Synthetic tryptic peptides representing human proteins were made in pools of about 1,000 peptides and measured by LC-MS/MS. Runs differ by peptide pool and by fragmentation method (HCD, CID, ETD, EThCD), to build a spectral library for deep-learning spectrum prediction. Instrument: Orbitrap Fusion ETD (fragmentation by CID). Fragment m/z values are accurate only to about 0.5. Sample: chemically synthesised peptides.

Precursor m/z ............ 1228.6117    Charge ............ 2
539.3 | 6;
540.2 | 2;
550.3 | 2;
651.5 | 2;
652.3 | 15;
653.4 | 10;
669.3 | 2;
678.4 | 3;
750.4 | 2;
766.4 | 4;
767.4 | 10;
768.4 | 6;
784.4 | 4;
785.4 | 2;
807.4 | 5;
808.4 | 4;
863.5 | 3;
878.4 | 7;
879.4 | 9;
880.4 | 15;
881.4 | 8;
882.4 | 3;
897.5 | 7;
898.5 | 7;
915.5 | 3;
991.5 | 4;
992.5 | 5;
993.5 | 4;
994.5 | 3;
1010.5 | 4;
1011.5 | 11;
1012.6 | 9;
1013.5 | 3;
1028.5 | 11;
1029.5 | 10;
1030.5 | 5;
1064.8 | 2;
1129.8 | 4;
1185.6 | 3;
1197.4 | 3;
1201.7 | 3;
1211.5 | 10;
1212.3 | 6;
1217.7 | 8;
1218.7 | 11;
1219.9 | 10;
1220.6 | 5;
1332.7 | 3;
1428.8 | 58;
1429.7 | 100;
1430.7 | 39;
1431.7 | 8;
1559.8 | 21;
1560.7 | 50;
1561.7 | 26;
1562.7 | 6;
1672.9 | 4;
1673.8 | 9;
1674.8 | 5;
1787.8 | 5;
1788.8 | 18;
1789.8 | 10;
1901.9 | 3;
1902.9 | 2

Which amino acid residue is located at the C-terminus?
Arginine, written R.

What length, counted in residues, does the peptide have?
Residue count: 21.

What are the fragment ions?
550.3: y4
678.4: y5
807.4: y6
878.4: y7
991.5: y8
1217.7: y10
1428.8: y12
1559.8: y13
1672.9: y14
1787.8: y15
669.3: b6
784.4: b7
897.5: b8
1028.5: b9
539.3: b5-NH3
652.3: b6-NH3
766.4: b7-H2O
767.4: b7-NH3
879.4: b8-H2O
880.4: b8-NH3
1010.5: b9-H2O
1011.5: b9-NH3
1560.7: b14-H2O
540.2: b5-NH3 iso1
768.4: b7-NH3 iso1
785.4: b7 iso1
881.4: b8-NH3 iso1
1012.6: b9-NH3 iso1
1561.7: b14-H2O iso1

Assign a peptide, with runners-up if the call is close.
QAELNIDIMPNPELAEQFVER
Probability correct: 99%